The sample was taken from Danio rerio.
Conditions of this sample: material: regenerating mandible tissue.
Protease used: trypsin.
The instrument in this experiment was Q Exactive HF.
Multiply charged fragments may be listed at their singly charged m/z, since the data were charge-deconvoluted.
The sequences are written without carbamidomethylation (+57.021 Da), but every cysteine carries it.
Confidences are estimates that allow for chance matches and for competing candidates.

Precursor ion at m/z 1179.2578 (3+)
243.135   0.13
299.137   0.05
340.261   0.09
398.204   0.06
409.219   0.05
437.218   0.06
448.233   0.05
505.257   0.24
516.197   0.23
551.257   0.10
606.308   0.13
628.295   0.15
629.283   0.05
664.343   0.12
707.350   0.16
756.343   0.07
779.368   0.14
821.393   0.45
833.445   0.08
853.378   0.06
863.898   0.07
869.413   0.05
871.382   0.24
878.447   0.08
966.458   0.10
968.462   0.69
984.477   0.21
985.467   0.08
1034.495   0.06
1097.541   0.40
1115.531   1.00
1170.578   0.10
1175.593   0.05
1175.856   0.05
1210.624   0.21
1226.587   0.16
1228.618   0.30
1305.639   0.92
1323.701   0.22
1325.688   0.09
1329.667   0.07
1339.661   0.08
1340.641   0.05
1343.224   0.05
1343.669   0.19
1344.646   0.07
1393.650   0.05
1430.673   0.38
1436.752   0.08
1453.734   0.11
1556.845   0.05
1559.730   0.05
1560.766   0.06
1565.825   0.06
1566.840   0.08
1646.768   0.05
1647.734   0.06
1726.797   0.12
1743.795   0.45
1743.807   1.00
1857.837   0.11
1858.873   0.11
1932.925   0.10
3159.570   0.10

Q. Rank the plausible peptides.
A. {"ILIPLSGTGDQDIIELNPSESDIFFNTTGCLR": "99%"}

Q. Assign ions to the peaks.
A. 243.135 -> int IE, 299.137 -> int NPS, 340.261 -> b3, 448.233 -> y3, 505.257 -> y4, 516.197 -> int PSESD, 606.308 -> y5, 707.350 -> y6, 821.393 -> y7, 863.898 -> y15-NH3^2, 968.462 -> y8, 1097.541 -> y9-H2O, 1115.531 -> y9, 1210.624 -> b12, 1228.618 -> y10, 1323.701 -> b13, 1430.673 -> y12, 1559.730 -> y13, 1565.825 -> b15, 1566.840 -> b15+i, 1646.768 -> y14, 1726.797 -> y15-NH3, 1743.795 -> y15, 1857.837 -> y16